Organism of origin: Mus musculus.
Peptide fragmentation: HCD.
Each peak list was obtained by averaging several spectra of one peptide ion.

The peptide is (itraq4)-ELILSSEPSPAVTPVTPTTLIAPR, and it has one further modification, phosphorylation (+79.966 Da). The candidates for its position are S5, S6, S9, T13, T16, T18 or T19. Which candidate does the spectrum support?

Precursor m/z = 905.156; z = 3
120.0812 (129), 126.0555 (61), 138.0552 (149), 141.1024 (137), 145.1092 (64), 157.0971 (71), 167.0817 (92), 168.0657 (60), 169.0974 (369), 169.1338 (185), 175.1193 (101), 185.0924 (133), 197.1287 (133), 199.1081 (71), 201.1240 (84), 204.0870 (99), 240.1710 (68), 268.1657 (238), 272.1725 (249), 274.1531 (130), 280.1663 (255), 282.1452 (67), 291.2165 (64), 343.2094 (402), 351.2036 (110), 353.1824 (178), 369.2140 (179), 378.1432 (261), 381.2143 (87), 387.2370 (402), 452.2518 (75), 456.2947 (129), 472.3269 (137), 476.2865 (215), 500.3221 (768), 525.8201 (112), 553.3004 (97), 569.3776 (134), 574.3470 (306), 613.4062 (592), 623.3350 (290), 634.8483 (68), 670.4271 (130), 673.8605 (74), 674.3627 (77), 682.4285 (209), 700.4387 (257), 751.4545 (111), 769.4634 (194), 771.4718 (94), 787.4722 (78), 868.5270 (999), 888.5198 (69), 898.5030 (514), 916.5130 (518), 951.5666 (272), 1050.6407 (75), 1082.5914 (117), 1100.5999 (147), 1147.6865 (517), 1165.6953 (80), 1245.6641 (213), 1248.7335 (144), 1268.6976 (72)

The modified site is T16, giving (itraq4)-ELILSSEPSPAVTPVT(ph)PTTLIAPR. Looking at y7 at 771.4718 and y8 at 868.5270, the match is with T16, not with T18. Compatible with y11(2+) at 623.3350 and y11 at 1245.6641: T16. Not compatible: T13. Localization to T16 is in line with y6 at 670.4271, y7 at 771.4718 and y8 at 868.5270; localization to T19 is not.

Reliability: almost certain
What each peak is:
  141.1024 internal PA-CO
  145.1092 intact tag
  157.0971 internal PS-CO
  167.0817 internal PS-H2O
  169.0974 internal PA
  169.1338 internal PV-CO
  175.1193 y1
  185.0924 internal PS
  197.1287 internal PV
  199.1081 internal TP
  201.1240 internal LS
  268.1657 internal PAV
  272.1725 y2
  274.1531 b1
  282.1452 internal PSP
  343.2094 y3
  353.1824 internal PSPA
  369.2140 internal PAVT
  378.1432 internal PVT(ph)
  387.2370 b2
  452.2518 internal PSPAV
  456.2947 y4
  472.3269 a3
  476.2865 y9-H3PO4(2+)
  500.3221 b3
  525.8201 y10-H3PO4(2+)
  553.3004 internal PSPAVT
  569.3776 y5
  574.3470 y11-H3PO4(2+)
  613.4062 b4
  623.3350 y11(2+)
  670.4271 y6
  673.8605 y12(2+)
  674.3627 y12(2+) iso1
  682.4285 b5-H2O
  700.4387 b5
  769.4634 b6-H2O
  771.4718 y7
  787.4722 b6
  868.5270 y8
  888.5198 a7
  898.5030 b7-H2O
  916.5130 b7
  951.5666 y9-H3PO4
  1050.6407 y10-H3PO4
  1082.5914 b9-H2O
  1100.5999 b9
  1147.6865 y11-H3PO4
  1245.6641 y11
  1248.7335 y12-H3PO4
  1268.6976 b11